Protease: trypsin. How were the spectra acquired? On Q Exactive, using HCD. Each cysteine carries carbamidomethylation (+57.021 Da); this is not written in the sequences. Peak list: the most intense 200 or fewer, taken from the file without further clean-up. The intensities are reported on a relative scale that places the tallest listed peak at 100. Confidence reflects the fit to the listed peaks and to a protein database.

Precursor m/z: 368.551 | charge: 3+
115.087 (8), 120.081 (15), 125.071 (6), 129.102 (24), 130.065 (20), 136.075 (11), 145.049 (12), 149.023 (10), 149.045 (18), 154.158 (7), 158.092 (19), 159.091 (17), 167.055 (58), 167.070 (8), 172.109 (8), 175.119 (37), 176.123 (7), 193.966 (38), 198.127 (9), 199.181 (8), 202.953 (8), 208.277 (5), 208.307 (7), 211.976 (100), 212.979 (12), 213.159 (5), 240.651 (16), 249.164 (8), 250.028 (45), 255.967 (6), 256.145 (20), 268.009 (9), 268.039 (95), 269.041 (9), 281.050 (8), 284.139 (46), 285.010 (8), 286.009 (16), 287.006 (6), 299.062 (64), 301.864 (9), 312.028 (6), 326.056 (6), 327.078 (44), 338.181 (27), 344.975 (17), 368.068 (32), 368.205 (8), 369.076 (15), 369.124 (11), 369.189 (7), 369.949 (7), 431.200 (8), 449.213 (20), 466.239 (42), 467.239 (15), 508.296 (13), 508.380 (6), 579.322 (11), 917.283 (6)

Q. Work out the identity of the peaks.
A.
| m/z | ion |
|---|---|
| 175.119 | y1 +R |
| 338.181 | y2 +Y |
| 466.239 | y3 +Q |
| 579.322 | y4 +L |
| 158.092 | y1-NH3 |
| 449.213 | y3-NH3 |
| 508.296 | b4-NH3 |
| 136.075 | imm. Y |
| 159.091 | imm. W |
| 176.123 | y1 isotope |
| 467.239 | y3 isotope |

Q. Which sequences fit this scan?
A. KLPWLQYR [0.98]

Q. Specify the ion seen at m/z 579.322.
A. The peak at m/z 579.322 is y4: the last 4 residues (LQYR), charge 1+.

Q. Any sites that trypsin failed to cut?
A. Yes, 1; the enzyme did not cut after K1.

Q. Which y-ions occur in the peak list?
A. y1, y2, y3 and y4.